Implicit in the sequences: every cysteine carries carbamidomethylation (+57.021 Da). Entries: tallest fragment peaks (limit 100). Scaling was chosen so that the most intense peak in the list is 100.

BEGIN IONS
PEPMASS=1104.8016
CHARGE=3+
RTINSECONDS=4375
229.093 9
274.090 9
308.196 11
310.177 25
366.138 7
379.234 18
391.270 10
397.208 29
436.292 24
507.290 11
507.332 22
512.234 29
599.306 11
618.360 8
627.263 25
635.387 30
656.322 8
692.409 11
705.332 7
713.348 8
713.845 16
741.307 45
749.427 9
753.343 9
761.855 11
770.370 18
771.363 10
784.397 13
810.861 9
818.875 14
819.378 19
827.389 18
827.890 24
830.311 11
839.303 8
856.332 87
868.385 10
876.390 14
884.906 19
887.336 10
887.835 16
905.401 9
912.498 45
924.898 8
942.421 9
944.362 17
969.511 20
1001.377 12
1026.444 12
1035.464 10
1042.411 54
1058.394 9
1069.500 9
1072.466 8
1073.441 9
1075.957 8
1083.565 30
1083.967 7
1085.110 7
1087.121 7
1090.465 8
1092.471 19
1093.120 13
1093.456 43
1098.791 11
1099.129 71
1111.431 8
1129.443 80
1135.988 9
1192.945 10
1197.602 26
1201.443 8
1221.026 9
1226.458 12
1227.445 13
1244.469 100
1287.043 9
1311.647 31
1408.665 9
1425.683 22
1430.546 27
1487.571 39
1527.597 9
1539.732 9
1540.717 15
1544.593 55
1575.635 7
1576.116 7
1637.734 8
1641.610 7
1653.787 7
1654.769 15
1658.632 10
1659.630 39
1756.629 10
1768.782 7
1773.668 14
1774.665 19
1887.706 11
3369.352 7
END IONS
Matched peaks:
mz,ion
310.177,y2
397.208,y3
512.234,y4
627.263,y5
741.307,y6
856.332,y7
1042.411,y8
1129.443,y9
1244.469,y10
1430.546,y11
1487.571,y12
1544.593,y13
1659.630,y14
830.311,y14 2+
1773.668,y15
887.336,y15 2+
1887.706,y16
944.362,y16 2+
1001.377,y17 2+
1058.394,y18 2+
436.292,b4
507.332,b5
635.387,b6
692.409,b7
749.427,b8
912.498,b9
969.511,b10
1083.565,b11
1197.602,b12
599.306,b12 2+
1311.647,b13
656.322,b13 2+
1425.683,b14
713.348,b14 2+
1539.732,b15
770.370,b15 2+
1653.787,b16
827.389,b16 2+
1768.782,b17
884.906,b17 2+
1092.471,b21 2+
1135.988,b22 2+
839.303,y7-NH3
1111.431,y9-H2O
1226.458,y10-H2O
1227.445,y10-NH3
1641.610,y14-H2O
1756.629,y15-NH3
618.360,b6-NH3
1408.665,b14-NH3
761.855,b15-NH3 2+
818.875,b16-NH3 2+
876.390,b17-NH3 2+
1026.444,b20-NH3 2+
1083.967,b21-NH3 2+
1098.791,precursor-H2O 3+
1099.129,precursor-NH3 3+
229.093,internal NN
308.196,internal PPL
379.234,internal PPLA
507.290,internal PPLAQ
819.378,b16-NH3 2+ isotope
827.890,b16 2+ isotope
887.835,y15 2+ isotope
1774.665,y15 isotope
Peptide: KPPLAQGGYGNNNNNNN[Deamidated]GGWDSWDNDDSYK (0.85); alternatively KPPLAQGGYGNNNNNN[Deamidated]NGGWDSWDNDDSYK (0.10)
Mods: deamidation on N17; Molecular formula: C140H194N42O53; Precursor mass error: +1.6 ppm; Matched intensity: 80%; Cleavages seen: 25 of 29; From protein: Probable ADP-ribosylation factor GTPase-activating protein AGD6 (AGD6, Q9M354); Taxon: Arabidopsis thaliana; Neutral mass: 3311.383 Da; Order not fixed by the main ion series: K1-L4, Y29-K30

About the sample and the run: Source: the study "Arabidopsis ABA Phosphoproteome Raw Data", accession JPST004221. The material is from Arabidopsis thaliana. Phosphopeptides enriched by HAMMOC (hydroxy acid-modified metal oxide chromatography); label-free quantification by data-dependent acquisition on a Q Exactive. Recorded for this sample: strain: Col-0; genotype: wild type; material: root; treatment: abscisic acid (ABA); dose: 50 µM; time: 0 min; extract: phosphopeptide enrichment (HAMMOC). Proteins were cut into peptides with trypsin. Fragmentation was carried out by HCD, with Q Exactive as the instrument.